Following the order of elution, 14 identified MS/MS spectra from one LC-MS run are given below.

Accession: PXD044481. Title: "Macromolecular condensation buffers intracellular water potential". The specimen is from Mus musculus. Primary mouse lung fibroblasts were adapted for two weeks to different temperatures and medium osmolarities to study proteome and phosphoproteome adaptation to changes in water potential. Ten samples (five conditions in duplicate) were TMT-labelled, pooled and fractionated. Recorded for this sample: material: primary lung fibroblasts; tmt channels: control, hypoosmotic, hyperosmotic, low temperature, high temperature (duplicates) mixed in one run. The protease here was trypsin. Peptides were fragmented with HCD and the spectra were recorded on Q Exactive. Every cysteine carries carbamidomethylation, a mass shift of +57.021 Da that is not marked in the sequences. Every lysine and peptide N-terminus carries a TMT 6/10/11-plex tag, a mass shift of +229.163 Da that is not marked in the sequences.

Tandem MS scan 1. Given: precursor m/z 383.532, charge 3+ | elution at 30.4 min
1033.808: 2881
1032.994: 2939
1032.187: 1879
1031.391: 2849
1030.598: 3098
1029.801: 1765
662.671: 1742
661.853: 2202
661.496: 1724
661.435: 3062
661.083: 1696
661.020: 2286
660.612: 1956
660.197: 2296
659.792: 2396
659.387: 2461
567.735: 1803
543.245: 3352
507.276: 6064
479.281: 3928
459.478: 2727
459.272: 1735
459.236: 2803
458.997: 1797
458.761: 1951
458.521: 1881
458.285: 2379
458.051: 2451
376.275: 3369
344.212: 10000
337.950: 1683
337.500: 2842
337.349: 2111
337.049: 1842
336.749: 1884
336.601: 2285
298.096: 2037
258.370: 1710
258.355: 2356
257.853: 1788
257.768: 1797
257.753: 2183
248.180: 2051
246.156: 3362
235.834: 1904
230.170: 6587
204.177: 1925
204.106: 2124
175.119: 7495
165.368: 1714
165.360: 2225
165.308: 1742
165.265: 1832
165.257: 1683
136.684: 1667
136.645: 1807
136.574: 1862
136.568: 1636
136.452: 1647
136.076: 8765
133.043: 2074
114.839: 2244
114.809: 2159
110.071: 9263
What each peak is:
ion	m/z
y1	175.119
y2	246.156
y4	543.245
b1	344.212
b2	507.276
a2	479.281
imm. H	110.071
imm. C(cam)	133.043
imm. Y	136.076
cleaved tag	230.170
Candidate sequences:
  NYVCHAR (0.95)
Calculated mass: 1147.5760 Da
Intensity explained: 35%
Bond coverage: 5 of 6

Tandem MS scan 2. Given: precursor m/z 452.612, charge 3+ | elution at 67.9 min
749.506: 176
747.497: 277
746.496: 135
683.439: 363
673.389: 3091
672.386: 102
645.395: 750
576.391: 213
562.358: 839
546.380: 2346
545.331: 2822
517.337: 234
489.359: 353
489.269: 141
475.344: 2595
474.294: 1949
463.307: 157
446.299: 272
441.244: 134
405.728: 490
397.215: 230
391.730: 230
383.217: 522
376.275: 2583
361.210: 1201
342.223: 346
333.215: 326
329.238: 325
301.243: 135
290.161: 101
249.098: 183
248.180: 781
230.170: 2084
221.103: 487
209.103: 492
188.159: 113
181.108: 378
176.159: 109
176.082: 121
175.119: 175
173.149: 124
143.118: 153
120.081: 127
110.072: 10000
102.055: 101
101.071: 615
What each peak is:
ion	m/z
y1	376.275
y2	475.344
y3	546.380
y4	683.439
y4^2	342.223
b1	361.210
b2	474.294
b3	545.331
b4	673.389
b5^2	405.728
b6^2	441.244
b5-NH3^2	397.215
a1	333.215
a2	446.299
a3	517.337
a4	645.395
internal HA-CO	181.108
internal HA	209.103
imm. Q	101.071
imm. H	110.072
cleaved tag	230.170
Candidate sequences:
  MLAQHAVK (0.99)
Calculated mass: 1354.8161 Da
Intensity explained: 84%
Bond coverage: 7 of 7

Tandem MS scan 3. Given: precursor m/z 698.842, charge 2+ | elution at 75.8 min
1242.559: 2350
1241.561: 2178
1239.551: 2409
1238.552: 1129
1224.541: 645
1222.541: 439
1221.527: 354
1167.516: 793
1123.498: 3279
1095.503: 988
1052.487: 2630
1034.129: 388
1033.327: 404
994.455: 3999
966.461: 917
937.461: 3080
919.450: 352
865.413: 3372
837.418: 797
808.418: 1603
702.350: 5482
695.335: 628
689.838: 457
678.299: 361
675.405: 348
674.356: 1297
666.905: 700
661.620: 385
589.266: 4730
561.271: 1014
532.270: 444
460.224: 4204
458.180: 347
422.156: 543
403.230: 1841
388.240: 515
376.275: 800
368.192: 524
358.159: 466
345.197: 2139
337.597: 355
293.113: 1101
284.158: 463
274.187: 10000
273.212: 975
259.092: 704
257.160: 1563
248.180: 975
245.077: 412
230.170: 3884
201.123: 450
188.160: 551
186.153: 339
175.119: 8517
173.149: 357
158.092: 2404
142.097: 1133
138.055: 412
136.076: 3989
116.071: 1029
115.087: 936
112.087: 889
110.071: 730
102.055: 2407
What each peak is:
ion	m/z
y1	175.119
y2	274.187
y3	403.230
y4	532.270
y5	695.335
y6	808.418
y7	937.461
y8	1052.487
b1	345.197
b2	460.224
b3	589.266
b4	702.350
b5	865.413
b6	994.455
b7	1123.498
y1-NH3	158.092
y2-NH3	257.160
y7-H2O	919.450
a3	561.271
a4	674.356
a5	837.418
a6	966.461
a7	1095.503
p-H2O^2	689.838
internal DE	245.077
internal EE	259.092
internal YE	293.113
internal DEL	358.159
internal YEE	422.156
imm. E	102.055
imm. R-NH3	112.087
imm. Y	136.076
cleaved tag	230.170
Candidate sequences:
  DDELYEEVR (0.99)
Calculated mass: 1395.6721 Da
Intensity explained: 77%
Bond coverage: 8 of 8

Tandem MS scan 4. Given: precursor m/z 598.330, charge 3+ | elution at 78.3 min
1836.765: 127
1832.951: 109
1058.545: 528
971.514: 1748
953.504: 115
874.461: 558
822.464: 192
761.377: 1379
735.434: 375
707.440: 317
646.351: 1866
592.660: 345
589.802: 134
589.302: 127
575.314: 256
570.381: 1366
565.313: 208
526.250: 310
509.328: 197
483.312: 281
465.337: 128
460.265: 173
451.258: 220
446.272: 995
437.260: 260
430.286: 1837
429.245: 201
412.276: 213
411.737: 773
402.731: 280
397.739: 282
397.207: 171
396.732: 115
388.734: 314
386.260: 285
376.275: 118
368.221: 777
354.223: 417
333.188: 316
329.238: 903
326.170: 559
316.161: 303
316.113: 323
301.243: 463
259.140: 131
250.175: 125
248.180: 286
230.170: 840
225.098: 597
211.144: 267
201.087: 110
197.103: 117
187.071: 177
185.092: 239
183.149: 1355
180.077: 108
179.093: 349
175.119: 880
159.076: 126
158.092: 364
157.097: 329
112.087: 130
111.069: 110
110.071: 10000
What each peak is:
ion	m/z
y1	175.119
y3	333.188
y4	446.272
y5	575.314
y6	646.351
y7	761.377
y8	874.461
y9	971.514
y10	1058.545
b1	329.238
b2	430.286
b5	735.434
b5^2	368.221
b6	822.464
b6^2	411.737
b7^2	460.265
y1-NH3	158.092
y2-NH3	259.140
y3-NH3	316.161
y4-NH3	429.245
y9-H2O	953.504
y11-H2O^2	589.302
b2-H2O	412.276
b3-H2O	509.328
b6-H2O^2	402.731
b7-H2O^2	451.258
b9-H2O^2	565.313
a1	301.243
a5	707.440
internal SP-CO	157.097
internal GT	159.076
internal PI-CO	183.149
internal SP	185.092
internal DA	187.071
internal HS-CO	197.103
internal AE	201.087
internal PI	211.144
internal HS	225.098
internal DAE	316.113
internal PID	326.170
internal PIDA	397.207
internal PIDAE	526.250
imm. H	110.071
imm. R-NH3	112.087
cleaved tag	230.170
y11-H2O^2+i	589.802
Candidate sequences:
  VTPAHSPIDAEIGTR (0.99)
Calculated mass: 1791.9682 Da
Intensity explained: 86%
Bond coverage: 11 of 14

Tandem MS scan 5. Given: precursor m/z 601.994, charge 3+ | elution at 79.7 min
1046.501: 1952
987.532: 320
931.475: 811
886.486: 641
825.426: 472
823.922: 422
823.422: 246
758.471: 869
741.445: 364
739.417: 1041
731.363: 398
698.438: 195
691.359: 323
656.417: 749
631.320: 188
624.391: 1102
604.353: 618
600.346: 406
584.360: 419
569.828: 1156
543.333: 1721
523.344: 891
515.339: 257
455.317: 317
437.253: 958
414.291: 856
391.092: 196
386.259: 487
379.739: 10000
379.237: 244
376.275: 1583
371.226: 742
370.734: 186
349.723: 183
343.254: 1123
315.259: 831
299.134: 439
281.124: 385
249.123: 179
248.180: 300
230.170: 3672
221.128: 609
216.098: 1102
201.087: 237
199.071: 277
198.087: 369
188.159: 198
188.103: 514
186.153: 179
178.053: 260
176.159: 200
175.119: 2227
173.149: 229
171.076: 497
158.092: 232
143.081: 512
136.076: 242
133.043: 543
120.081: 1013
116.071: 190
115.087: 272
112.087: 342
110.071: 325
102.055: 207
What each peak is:
ion	m/z
y1	175.119
y4	758.471
y4^2	379.739
y5^2	437.253
y8^2	631.320
y10^2	731.363
b1	343.254
b2	414.291
b3	543.333
b4	656.417
b6	931.475
b7	1046.501
y1-NH3	158.092
y4-NH3	741.445
y4-H2O^2	370.734
y4-NH3^2	371.226
a1	315.259
a3	515.339
internal AE	201.087
internal CDD	391.092
internal PK	455.317
internal PKE	584.360
imm. E	102.055
imm. R-NH3	112.087
imm. C(cam)	133.043
cleaved tag	230.170
Candidate sequences:
  IAELCDDPKER (0.99)
Calculated mass: 1802.9602 Da
Intensity explained: 62%
Bond coverage: 7 of 10

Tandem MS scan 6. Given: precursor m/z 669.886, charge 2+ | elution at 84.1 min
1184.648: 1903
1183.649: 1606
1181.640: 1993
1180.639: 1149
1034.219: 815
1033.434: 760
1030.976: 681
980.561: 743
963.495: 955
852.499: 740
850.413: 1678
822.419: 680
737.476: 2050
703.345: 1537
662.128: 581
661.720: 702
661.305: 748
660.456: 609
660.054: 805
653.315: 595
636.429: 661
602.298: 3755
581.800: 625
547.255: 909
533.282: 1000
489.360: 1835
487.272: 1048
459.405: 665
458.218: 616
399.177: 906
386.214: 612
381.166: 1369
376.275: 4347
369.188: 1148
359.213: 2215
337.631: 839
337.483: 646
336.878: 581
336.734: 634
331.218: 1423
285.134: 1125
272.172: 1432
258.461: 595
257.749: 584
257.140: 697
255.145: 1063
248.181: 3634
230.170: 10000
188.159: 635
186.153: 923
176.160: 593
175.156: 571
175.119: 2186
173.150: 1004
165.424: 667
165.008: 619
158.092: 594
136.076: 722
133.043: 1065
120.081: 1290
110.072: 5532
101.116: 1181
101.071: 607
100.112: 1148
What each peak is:
ion	m/z
y1	376.275
y2	489.360
y3	636.429
y4	737.476
y5	852.499
y6	980.561
b1	359.213
b2	487.272
b3	602.298
b4	703.345
b5	850.413
b6	963.495
a1	331.218
a5	822.419
imm. Q	101.071
imm. F	120.081
cleaved tag	230.170
Candidate sequences:
  EQDTFLK (0.99)
Calculated mass: 1337.7597 Da
Intensity explained: 42%
Bond coverage: 6 of 6

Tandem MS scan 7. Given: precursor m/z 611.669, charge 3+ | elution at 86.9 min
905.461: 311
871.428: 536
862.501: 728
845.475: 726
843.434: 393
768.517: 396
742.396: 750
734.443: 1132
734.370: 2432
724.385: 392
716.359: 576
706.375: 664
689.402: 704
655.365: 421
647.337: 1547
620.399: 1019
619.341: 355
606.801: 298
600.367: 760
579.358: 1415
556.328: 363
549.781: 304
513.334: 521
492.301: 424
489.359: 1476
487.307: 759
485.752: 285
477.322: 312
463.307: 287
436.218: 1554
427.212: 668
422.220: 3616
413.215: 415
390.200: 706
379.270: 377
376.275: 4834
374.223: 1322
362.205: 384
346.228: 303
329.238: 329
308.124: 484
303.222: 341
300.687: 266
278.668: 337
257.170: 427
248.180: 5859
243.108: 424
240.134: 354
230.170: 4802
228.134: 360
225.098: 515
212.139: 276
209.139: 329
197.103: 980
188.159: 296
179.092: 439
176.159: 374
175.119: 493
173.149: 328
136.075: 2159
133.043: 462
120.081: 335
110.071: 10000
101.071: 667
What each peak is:
ion	m/z
y1	376.275
y2	513.334
y2^2	257.170
y3	600.367
y3^2	300.687
b1	329.238
b2	492.301
b3	655.365
b4	742.396
b5	905.461
b4-H2O	724.385
imm. Q	101.071
imm. H	110.071
imm. Y	136.075
cleaved tag	230.170
Candidate sequences:
  VYYSYSQISHK (0.99)
Calculated mass: 1831.9874 Da
Intensity explained: 41%
Bond coverage: 8 of 10

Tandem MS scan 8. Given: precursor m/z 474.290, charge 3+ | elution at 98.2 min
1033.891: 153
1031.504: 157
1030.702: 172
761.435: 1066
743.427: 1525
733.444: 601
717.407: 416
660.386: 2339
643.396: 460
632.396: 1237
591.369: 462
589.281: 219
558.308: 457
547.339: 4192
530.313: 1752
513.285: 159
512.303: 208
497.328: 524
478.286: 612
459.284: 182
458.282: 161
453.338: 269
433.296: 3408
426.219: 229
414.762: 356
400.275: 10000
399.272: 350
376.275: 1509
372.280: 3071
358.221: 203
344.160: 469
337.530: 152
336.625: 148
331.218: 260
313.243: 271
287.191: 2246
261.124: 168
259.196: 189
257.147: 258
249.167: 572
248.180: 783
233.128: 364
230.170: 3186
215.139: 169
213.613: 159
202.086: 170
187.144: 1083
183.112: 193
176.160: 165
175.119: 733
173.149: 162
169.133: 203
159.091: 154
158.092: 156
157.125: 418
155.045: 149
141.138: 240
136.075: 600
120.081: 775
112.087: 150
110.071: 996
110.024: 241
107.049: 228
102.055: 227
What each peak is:
ion	m/z
y1	376.275
y2	433.296
y3	547.339
b1	287.191
b2	400.275
b3	497.328
b4	660.386
b5	761.435
y3-NH3	530.313
y4-NH3	643.396
b5-H2O	743.427
a1	259.196
a2	372.280
a4	632.396
a5	733.444
internal TL-CO	187.144
internal TL	215.139
internal PY-CO	233.128
internal PY	261.124
imm. Y	136.075
cleaved tag	230.170
Candidate sequences:
  GIPYTLNGK (0.99)
Calculated mass: 1419.8491 Da
Intensity explained: 75%
Bond coverage: 8 of 8

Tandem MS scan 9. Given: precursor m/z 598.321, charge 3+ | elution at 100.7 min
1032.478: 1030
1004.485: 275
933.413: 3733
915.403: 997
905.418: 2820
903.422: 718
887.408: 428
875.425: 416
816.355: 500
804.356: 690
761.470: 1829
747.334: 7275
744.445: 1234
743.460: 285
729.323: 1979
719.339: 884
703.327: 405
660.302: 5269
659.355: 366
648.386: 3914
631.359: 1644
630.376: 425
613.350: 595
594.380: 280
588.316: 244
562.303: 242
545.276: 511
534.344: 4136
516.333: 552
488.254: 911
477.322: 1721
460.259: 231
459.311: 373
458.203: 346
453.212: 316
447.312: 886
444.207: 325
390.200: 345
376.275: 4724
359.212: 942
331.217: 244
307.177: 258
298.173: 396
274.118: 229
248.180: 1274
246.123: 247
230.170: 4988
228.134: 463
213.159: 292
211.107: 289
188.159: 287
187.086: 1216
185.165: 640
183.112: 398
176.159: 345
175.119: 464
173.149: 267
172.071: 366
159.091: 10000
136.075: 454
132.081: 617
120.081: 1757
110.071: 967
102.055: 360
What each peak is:
ion	m/z
y1	376.275
y2	477.322
y3	534.344
y4	648.386
y5	761.470
b1	359.212
b2	488.254
b3	545.276
b4	660.302
b5	747.334
b6	933.413
b7	1032.478
y2-H2O	459.311
y3-H2O	516.333
y4-H2O	630.376
y4-NH3	631.359
y5-H2O	743.460
y5-NH3	744.445
b5-H2O	729.323
b6-H2O	915.403
a1	331.217
a2	460.259
a5	719.339
a6	905.418
a7	1004.485
internal NG	172.071
internal VL-CO	185.165
internal VL	213.159
internal LN	228.134
internal SW-CO	246.123
internal SW	274.118
imm. E	102.055
imm. W	159.091
cleaved tag	230.170
Candidate sequences:
  EEGDSWVLNGTK (0.99)
Calculated mass: 1791.9409 Da
Intensity explained: 80%
Bond coverage: 11 of 11

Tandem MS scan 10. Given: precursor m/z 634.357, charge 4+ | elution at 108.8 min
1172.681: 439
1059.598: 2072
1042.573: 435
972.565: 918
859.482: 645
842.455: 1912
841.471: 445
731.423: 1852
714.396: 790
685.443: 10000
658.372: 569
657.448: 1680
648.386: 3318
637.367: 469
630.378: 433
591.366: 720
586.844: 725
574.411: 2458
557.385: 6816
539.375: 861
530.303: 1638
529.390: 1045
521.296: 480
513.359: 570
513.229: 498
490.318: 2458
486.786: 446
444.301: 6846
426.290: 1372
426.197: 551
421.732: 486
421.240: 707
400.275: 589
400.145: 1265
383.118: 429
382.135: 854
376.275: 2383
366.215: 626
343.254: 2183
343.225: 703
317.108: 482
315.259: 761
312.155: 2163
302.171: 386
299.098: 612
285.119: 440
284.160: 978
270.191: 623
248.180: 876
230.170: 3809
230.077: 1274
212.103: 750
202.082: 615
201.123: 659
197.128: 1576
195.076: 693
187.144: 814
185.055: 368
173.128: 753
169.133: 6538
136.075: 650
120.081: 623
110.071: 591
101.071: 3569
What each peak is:
ion	m/z
y1	376.275
y2	490.318
y3	591.366
y4	648.386
b1	343.254
b2	444.301
b3	557.385
b4	685.443
y4-H2O	630.378
y5-CH4SO	731.423
y6-CH4SO	859.482
y7-CH4SO	972.565
y8-CH4SO	1059.598
y9-CH4SO	1172.681
b2-H2O	426.290
b3-H2O	539.375
a1	315.259
a3	529.390
a4	657.448
internal PV-CO	169.133
internal IS-CO	173.128
internal PV	197.128
internal IS	201.123
internal NS	202.082
internal DN	230.077
internal STI-H2O	284.160
internal DNS-H2O	299.098
internal STI	302.171
internal PVD	312.155
internal DNS	317.108
internal PVDN	426.197
internal PVDNS	513.229
imm. Q	101.071
cleaved tag	230.170
Candidate sequences:
  LTLQPVDNSTISLQM(ox)GTNK (0.90)
Calculated mass: 2533.3827 Da
Intensity explained: 76%
Bond coverage: 8 of 18

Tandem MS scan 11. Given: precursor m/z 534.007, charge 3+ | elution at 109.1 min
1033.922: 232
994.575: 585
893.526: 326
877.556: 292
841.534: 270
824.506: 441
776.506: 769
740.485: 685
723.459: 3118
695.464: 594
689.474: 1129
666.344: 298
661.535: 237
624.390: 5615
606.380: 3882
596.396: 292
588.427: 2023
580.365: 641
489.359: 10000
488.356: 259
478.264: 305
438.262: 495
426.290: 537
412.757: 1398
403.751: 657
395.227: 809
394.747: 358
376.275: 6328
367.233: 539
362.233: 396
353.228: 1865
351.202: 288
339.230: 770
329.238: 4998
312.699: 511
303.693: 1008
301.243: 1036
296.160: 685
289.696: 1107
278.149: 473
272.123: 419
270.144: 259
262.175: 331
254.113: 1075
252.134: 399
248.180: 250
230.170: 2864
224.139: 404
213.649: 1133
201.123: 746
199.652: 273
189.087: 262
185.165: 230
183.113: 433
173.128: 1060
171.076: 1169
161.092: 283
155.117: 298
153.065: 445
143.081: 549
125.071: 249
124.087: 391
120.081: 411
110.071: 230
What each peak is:
ion	m/z
y1	376.275
y2	489.359
y3	588.427
y4	689.474
y5	776.506
y6	877.556
b1	329.238
b2	426.290
b4	624.390
b5	723.459
b6	824.506
b4-H2O	606.380
b7-H2O	893.526
b8-H2O	994.575
a1	301.243
a4	596.396
a5	695.464
internal TS-CO	161.092
internal TS-H2O	171.076
internal TV-CO	173.128
internal TV-H2O	183.113
internal TS	189.087
internal TV	201.123
internal PPT-H2O	278.149
internal PPT	296.160
internal PPTV	395.227
cleaved tag	230.170
Candidate sequences:
  VPPTVTSTVLK (0.99)
Calculated mass: 1599.0013 Da
Intensity explained: 72%
Bond coverage: 9 of 10

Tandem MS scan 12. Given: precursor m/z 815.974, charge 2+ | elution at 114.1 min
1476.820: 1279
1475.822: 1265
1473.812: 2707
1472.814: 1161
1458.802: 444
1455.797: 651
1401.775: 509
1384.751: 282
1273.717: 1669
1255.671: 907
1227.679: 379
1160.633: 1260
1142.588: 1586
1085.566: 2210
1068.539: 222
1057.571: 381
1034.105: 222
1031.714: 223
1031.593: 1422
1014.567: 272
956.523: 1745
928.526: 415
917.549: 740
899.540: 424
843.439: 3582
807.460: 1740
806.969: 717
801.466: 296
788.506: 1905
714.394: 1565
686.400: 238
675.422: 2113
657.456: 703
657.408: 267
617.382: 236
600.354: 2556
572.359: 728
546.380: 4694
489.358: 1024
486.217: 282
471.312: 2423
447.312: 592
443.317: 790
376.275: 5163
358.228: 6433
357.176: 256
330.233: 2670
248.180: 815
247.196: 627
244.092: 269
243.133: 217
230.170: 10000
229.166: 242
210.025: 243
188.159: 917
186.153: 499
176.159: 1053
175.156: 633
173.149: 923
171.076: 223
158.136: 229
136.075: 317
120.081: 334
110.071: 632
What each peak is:
ion	m/z
y1	376.275
y2	489.358
y3	546.380
y4	675.422
y5	788.506
y6	917.549
y7	1031.593
y8	1160.633
y9	1273.717
b1	358.228
b2	471.312
b3	600.354
b4	714.394
b5	843.439
b6	956.523
b7	1085.566
b8	1142.588
b9	1255.671
y4-H2O	657.408
y6-H2O	899.540
y7-NH3	1014.567
b7-NH3	1068.539
a1	330.233
a2	443.317
a3	572.359
a4	686.400
a6	928.526
a7	1057.571
a9	1227.679
p-H2O^2	806.969
p-NH3^2	807.460
internal LE	243.133
internal EN	244.092
internal LEN	357.176
internal LENE	486.217
cleaved tag	230.170
Candidate sequences:
  QLENELEGLK (0.99)
Calculated mass: 1629.9343 Da
Intensity explained: 78%
Bond coverage: 9 of 9

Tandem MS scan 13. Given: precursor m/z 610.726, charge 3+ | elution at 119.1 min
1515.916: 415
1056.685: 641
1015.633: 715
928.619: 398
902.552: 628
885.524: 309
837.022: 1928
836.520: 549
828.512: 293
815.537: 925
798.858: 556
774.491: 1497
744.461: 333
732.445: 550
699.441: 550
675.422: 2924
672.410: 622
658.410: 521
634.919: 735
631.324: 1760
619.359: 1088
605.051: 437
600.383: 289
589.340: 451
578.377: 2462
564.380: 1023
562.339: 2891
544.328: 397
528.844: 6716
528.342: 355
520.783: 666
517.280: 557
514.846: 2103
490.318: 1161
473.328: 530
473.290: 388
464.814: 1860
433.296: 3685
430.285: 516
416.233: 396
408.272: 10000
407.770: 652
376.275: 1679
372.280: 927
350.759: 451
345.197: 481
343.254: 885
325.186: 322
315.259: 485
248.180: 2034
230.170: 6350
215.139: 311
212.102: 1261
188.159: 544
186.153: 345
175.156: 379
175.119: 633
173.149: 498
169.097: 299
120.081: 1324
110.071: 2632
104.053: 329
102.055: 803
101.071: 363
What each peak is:
ion	m/z
y1	376.275
y2	433.296
y3	562.339
y4	675.422
y5	774.491
y6	902.552
y7	1015.633
y9^2	744.461
b1	343.254
b2^2	350.759
b3	815.537
b3^2	408.272
b4	928.619
b4^2	464.814
b5	1056.685
b5^2	528.844
b6^2	578.377
b7^2	634.919
b8^2	699.441
y3-H2O	544.328
y6-NH3	885.524
a1	315.259
p-NH3^3	605.051
internal KD	473.290
imm. Q	101.071
imm. E	102.055
cleaved tag	230.170
Candidate sequences:
  LKDIQVLEGK (0.99)
Calculated mass: 1829.1595 Da
Intensity explained: 63%
Bond coverage: 9 of 9

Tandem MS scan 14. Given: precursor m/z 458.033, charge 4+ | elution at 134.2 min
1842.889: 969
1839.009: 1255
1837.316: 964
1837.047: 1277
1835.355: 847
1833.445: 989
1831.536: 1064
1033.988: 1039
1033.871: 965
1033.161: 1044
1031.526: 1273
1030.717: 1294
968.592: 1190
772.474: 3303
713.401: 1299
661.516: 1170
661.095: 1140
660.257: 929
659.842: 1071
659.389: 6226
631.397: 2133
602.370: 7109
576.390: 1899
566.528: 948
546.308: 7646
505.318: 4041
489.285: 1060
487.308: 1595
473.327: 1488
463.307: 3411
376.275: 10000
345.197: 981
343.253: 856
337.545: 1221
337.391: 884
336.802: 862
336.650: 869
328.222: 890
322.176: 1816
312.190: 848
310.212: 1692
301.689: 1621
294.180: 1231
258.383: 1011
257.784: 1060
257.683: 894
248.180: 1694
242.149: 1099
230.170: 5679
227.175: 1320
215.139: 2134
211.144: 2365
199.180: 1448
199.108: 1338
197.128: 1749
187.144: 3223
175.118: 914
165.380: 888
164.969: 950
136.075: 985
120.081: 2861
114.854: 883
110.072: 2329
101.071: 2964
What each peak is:
ion	m/z
y1	376.275
y2	505.318
y3	602.370
y3^2	301.689
b3	489.285
b4	546.308
b5	659.389
b6	772.474
y2-H2O	487.308
y4-NH3	713.401
b8-H2O	968.592
a5	631.397
internal LLT-H2O	310.212
internal LLT	328.222
imm. Q	101.071
cleaved tag	230.170
Candidate sequences:
  TGTGLLLTLQPEK (0.99)
Calculated mass: 1828.1075 Da
Intensity explained: 48%
Bond coverage: 7 of 12